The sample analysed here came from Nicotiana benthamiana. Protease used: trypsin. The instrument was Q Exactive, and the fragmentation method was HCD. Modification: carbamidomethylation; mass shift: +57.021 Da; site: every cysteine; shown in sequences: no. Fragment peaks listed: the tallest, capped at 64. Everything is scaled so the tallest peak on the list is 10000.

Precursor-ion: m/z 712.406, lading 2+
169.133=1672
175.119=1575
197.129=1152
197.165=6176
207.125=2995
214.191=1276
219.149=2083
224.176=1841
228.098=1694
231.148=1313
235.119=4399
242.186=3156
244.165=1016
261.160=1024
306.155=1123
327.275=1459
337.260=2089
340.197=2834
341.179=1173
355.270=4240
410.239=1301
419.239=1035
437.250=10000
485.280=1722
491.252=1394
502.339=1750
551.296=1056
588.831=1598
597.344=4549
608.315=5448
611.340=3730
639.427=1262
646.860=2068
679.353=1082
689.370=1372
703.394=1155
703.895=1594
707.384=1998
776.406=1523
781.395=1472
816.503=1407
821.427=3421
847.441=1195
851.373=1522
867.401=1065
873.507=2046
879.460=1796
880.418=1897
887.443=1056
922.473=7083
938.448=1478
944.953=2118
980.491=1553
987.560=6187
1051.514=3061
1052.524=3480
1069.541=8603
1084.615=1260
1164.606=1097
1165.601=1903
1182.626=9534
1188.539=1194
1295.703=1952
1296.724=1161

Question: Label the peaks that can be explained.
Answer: 340.197 -> y3 +HAL, 437.250 -> y4 +P, 551.296 -> y5 +N, 608.315 -> y6 +G, 707.384 -> y7 +V, 821.427 -> y8 +N, 922.473 -> y9 +T, 1069.541 -> y10 +F, 1182.626 -> y11 +I, 1295.703 -> y12 +I, 242.186 -> b2 +KI, 355.270 -> b3 +I, 502.339 -> b4 +F, 816.503 -> b7 +TNV, 987.560 -> b9 +GN, 1084.615 -> b10 +P, 611.340 -> b11++ +H, 646.860 -> b12++ +A, 419.239 -> y4-H2O, 1052.524 -> y10-NH3, 1164.606 -> y11-H2O, 1165.601 -> y11-NH3, 224.176 -> b2-H2O, 337.260 -> b3-H2O, 485.280 -> b9-H2O++, 214.191 -> a2, 327.275 -> a3, 703.895 -> prec-NH3++, 207.125 -> internal PH-CO, 235.119 -> internal PH, 261.160 -> internal IF, 306.155 -> internal PHA

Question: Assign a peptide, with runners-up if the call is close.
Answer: KIIFTNVGNPHAL (prob. 99%)

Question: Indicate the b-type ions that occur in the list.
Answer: b2, b3, b4, b7, b9, b10, b11 and b12.